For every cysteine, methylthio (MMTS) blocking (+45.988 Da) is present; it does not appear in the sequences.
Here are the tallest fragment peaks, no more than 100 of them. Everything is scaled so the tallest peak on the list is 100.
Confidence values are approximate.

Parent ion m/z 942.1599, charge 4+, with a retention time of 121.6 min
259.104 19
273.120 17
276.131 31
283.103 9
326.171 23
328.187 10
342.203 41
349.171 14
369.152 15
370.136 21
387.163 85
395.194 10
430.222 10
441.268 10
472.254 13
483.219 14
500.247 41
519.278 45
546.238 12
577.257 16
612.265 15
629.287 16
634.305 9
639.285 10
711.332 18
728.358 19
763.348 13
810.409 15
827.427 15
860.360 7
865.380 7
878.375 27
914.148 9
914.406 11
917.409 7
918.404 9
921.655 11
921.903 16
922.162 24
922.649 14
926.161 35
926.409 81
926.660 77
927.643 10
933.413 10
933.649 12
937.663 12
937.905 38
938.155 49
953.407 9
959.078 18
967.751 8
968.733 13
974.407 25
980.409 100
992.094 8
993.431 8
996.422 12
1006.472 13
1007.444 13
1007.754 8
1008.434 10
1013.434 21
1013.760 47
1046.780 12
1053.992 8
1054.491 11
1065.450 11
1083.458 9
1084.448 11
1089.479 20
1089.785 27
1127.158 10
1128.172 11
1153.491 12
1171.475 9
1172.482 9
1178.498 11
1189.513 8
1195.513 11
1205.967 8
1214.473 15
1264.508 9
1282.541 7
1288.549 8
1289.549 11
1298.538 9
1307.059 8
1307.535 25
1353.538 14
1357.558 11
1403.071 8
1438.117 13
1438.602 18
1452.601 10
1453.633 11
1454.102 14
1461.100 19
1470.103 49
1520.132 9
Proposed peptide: NSGQIEVVPEVSVSSSHSSVSSCLEM[+15.9949]KDEDGLDSK + a potassium ion in place of a proton (+37.956 Da) (site open)
Match probability: 0.90
Other candidates: -
From protein: PHD finger protein 3 (PHF3, Q92576)
Position in protein: 203-237
Taxon: Homo sapiens
Precursor neutral mass: 3764.610 Da
Peaks accounted for: 349.17: y3; 519.28: y5; 634.31: y6; 763.35: y7; 878.38: y8; 1006.47: y9; 1153.49: y10; 577.26: y10++; 1282.54: y11; 996.42: y18++; 1288.55: y24++; 1470.10: y27++; 980.41: y27+++; 1013.43: y28+++; 1089.48: y30+++; 1127.16: y31+++; 259.10: b3; 387.16: b4; 500.25: b5; 629.29: b6; 728.36: b7; 827.43: b8; 1307.06: b25++; 860.36: y8-H2O; 1461.10: y27-H2O++; 369.15: b4-H2O; 370.14: b4-NH3; 483.22: b5-NH3; 612.27: b6-NH3; 711.33: b7-NH3; 810.41: b8-NH3; 1298.54: b25-NH3++; 472.25: a5; 926.16: precursor-CH4SO++++; 937.66: precursor-H2O++++; 937.91: precursor-NH3++++; 273.12: int. SGQ; 328.19: int. EVV; 342.20: int. IEV; 441.27: int. IEVV; 926.41: precursor-CH4SO++++ M+1; 926.66: precursor-CH4SO++++ M+2; 938.16: precursor-NH3++++ M+1; 1013.76: y28+++ M+1

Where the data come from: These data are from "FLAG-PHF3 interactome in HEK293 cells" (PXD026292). Organism: Homo sapiens. The digestion used trypsin. Mass spectrometer Q Exactive, fragmentation HCD.